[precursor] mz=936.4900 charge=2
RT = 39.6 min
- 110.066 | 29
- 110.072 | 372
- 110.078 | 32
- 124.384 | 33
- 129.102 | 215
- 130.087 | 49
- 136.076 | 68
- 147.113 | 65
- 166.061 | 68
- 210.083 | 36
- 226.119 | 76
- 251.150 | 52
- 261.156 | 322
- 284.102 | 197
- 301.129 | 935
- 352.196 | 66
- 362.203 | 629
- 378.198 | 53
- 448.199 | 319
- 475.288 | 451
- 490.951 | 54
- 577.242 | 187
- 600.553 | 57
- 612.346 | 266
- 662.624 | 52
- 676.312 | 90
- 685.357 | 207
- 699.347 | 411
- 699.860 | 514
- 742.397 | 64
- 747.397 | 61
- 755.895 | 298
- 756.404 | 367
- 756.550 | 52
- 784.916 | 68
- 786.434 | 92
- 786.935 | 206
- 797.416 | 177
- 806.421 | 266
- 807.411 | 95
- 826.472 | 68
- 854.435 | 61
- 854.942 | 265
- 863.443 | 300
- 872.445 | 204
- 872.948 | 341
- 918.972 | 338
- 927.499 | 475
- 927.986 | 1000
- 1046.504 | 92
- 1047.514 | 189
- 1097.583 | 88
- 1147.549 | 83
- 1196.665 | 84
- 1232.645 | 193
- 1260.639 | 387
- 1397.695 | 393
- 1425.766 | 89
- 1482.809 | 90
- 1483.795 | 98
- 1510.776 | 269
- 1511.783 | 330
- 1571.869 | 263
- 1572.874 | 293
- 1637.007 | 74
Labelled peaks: 147.113 = y1 +K | 261.156 = y2 +N | 362.203 = y3 +T | 475.288 = y4 +L | 612.346 = y5 +H | 826.472 = y7 +TL | 1196.665 = y10 +VRD | 1571.869 = y13 +FEV | 786.434 = y13²⁺ | 301.129 = b2 +YH | 448.199 = b3 +F | 577.242 = b4 +E | 676.312 = b5 +V | 1046.504 = b8 +VRD | 1147.549 = b9 +T | 1260.639 = b10 +L | 1397.695 = b11 +H | 699.347 = b11²⁺ | 1510.776 = b12 +L | 755.895 = b12²⁺ | 806.421 = b13²⁺ +T | 863.443 = b14²⁺ +N | 129.102 = y1-H2O | 130.087 = y1-NH3 | 797.416 = b13-H2O²⁺ | 854.435 = b14-H2O²⁺ | 1232.645 = a10 | 927.499 = p-H2O²⁺ | 927.986 = p-NH3²⁺ | 251.150 = int. LH | 352.196 = int. TLH | 110.072 = imm(H) | 136.076 = imm(Y) | 1511.783 = b12 13C | 1572.874 = y13 13C
Best match: YHFEVVRDTLHLTNK
Estimated confidence: almost certain
Modifications: none
Theoretical neutral mass: 1870.9690 Da
Error: -1.9 ppm
Share of listed intensity explained: 70%
Cleavages seen: 11 of 14
Protein match: Beta-1,3-galactosyl-O-glycosyl-glycoprotein beta-1,6-N-acetylglucosaminyltransferase 3 (GCNT3, O95395)
Organism: Homo sapiens
Observed mass: 1870.965 Da

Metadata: Sample organism: Homo sapiens. Digestion protease: trypsin. Fragmentation used: HCD.